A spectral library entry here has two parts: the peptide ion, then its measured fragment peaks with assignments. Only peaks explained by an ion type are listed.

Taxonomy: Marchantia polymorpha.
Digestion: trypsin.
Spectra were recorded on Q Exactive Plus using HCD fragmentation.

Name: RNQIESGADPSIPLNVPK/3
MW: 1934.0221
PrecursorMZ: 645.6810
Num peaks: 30
101.071 14 Imm-Q
129.066 9 int GA
129.102 29 y1-18
145.060 7 int SG
147.112 17 y1
167.081 13 int PS-18
173.128 17 int SI-28
185.091 15 int PS
201.123 8 int SI
211.143 7 int IP
216.097 9 int SGA
244.092 8 int GAD
244.165 23 y2
325.186 24 int PLN
331.124 13 int SGAD
334.210 24 y6^2
384.195 7 b7-18^2
399.207 8 b3
424.254 32 int PLNV
482.793 22 y9^2
512.291 16 b4
641.334 28 b5
667.413 100 y6
785.390 16 b7
828.425 10 a8
856.420 21 b8
867.521 11 y8
964.585 25 y9
971.450 85 b9
1137.520 22 b11-18
Match confidence: 0.99

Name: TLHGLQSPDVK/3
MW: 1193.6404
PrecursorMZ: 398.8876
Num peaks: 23
101.071 28 Imm-Q
110.071 40 Imm-H
129.102 60 y1-18
130.086 26 y1-17
147.113 63 y1
157.097 15 int SP-28
185.092 11 int SP
187.144 26 a2
213.087 50 int PD
229.634 27 y4^2
246.180 100 y2
251.149 17 int LH
300.118 15 int SPD
308.170 15 int LHG
312.154 11 int PDV
352.197 13 b3
361.208 17 y3
409.219 27 b4
458.261 49 y4
522.302 20 b5
538.298 15 y10-18^2
545.292 33 y5
547.308 18 y10^2
Match confidence: 0.99